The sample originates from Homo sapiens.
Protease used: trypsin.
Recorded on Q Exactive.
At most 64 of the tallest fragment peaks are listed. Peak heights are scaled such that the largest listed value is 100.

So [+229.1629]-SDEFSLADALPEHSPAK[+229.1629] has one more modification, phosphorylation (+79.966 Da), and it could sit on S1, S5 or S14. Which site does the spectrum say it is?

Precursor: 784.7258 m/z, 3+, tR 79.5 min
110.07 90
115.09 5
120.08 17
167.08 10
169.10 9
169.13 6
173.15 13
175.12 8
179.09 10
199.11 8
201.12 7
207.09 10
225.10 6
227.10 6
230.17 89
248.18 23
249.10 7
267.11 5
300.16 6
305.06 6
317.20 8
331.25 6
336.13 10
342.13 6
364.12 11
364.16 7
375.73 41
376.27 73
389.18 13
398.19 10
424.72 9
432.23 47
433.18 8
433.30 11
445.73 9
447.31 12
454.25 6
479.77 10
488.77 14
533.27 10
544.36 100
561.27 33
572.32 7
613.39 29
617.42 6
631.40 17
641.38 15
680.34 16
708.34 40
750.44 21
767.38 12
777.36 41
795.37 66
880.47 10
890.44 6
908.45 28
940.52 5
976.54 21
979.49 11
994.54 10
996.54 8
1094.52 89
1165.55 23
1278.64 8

b5 at 795.37, b6 at 908.45 and b8 at 1094.52 can be matched with the modification on S14, but not with it on S5. Fits S14, not S1: b2 at 432.23, b5 at 795.37 and b8 at 1094.52. [+229.1629]-SDEFSLADALPEHS[+79.9663]PAK[+229.1629], modified at S14.

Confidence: 99%
Labelled peaks: 376.27: y1; 447.31: y2; 544.36: y3; 424.72: y5++; 317.20: b1; 432.23: b2; 561.27: b3; 708.34: b4; 795.37: b5; 908.45: b6; 979.49: b7; 1094.52: b8; 1165.55: b9; 1278.64: b10; 613.39: y4-H3PO4; 750.44: y5-H3PO4; 375.73: y5-H3PO4++; 976.54: y7-H3PO4; 488.77: y7-H3PO4++; 777.36: b5-H2O; 890.44: b6-H2O; 533.27: a3; 680.34: a4; 767.38: a5; 169.10: int(PA); 199.11: int(PE-CO); 201.12: int(SL); 227.10: int(PE); 249.10: int(EH-H2O); 267.11: int(EH); 300.16: int(LAD); 305.06: int(HS[+79.9663]); 364.16: int(PEH); 110.07: immonium H; 120.08: immonium F; 230.17: tag ion